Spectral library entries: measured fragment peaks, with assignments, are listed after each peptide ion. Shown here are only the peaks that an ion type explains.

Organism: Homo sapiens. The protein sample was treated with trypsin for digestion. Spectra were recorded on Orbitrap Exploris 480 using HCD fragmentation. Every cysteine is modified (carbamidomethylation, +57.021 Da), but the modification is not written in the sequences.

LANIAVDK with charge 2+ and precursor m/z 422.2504
129.102	49	y_1-H2O
130.086	25	y_1-NH3
147.113	100	y_1
157.134	61	a_2
185.129	33	b_2
299.172	25	b_3
361.208	14	y_3
432.246	19	y_4
545.329	18	y_5
659.373	48	y_6
730.410	42	y_7
P(correct): 99%

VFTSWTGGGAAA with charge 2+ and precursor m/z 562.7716
120.081	30	immonium F
143.081	11	y_2-H2O
159.092	10	immonium W
161.092	100	y_2
172.071	7	int(GGG)
186.087	5	int(GGA)
200.103	6	int(GAA)
219.149	69	a_2
243.109	19	int(GGGA)
247.144	46	b_2
249.123	5	int(FT)
273.119	5	int(TGGG)
274.119	6	int(SW)
330.181	6	b_3-H2O
348.192	14	b_3
357.156	8	int(TSW-H2O)
375.166	7	int(TSW)
403.194	11	y_6
417.213	10	b_4-H2O
504.242	11	y_7
593.308	7	a_5
603.293	10	b_5-H2O
621.304	6	b_5
690.322	7	y_8
704.340	8	b_6-H2O
722.351	4	b_6
761.361	5	b_7-H2O
875.404	33	b_9-H2O
893.414	24	b_9
946.441	33	b_10-H2O
964.452	18	b_10
P(correct): 99%